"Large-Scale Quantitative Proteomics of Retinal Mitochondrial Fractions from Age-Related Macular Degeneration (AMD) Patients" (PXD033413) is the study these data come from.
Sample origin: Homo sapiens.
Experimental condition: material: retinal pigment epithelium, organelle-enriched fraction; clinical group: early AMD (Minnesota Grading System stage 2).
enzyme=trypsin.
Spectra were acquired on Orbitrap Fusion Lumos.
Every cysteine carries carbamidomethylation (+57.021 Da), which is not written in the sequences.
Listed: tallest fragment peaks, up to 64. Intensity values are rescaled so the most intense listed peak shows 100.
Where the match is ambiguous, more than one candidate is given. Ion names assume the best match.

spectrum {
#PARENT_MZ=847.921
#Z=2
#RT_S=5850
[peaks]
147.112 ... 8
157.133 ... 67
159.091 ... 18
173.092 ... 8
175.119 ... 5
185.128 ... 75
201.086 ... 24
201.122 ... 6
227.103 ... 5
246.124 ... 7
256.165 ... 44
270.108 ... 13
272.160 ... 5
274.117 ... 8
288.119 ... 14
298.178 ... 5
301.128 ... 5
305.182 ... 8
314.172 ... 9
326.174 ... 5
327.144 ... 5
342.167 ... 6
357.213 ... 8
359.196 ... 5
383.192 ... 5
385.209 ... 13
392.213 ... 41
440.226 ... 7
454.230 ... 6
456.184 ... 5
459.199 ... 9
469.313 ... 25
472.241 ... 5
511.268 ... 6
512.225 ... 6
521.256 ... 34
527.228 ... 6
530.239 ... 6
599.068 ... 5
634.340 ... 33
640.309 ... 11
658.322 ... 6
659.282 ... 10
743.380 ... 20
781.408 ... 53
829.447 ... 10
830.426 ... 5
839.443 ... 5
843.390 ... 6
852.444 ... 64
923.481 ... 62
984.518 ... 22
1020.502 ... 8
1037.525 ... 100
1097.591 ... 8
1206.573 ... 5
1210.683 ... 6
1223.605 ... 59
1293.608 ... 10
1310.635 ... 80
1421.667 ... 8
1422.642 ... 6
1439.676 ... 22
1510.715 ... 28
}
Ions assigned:
y1+	147.112
y3+	305.182
y4+	392.213
y5+	521.256
y6+	634.340
y7+	781.408
y8+	852.444
y9+	923.481
y10+	1037.525
y11+	1223.605
y12+	1310.635
y13+	1439.676
y14+	1510.715
b2+	185.128
b3+	256.165
b4+	385.209
b5+	472.241
b6+	658.322
b8+	843.390
y2-NH3+	201.122
y10-NH3+	1020.502
y11-NH3+	1206.573
y12-NH3+	1293.608
y13-H2O+	1421.667
y13-NH3+	1422.642
b5-H2O+	454.230
b6-H2O+	640.309
a2+	157.133
a4+	357.213
int(AE-CO)	173.092
int(AE)	201.086
int(SW-CO)	246.124
int(AES-H2O)	270.108
int(SW)	274.117
int(AES)	288.119
int(WN)	301.128
int(LAE)	314.172
int(SWNA)	459.199
imm(W)	159.091
Putative peptide: ALAESWNAAFLESSAK 99%
Mods: none; Cleavages seen: 13 of 15; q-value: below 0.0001; Neutral mass: 1693.827 Da; Residues the ladder does not order: A1-L2, S14-A15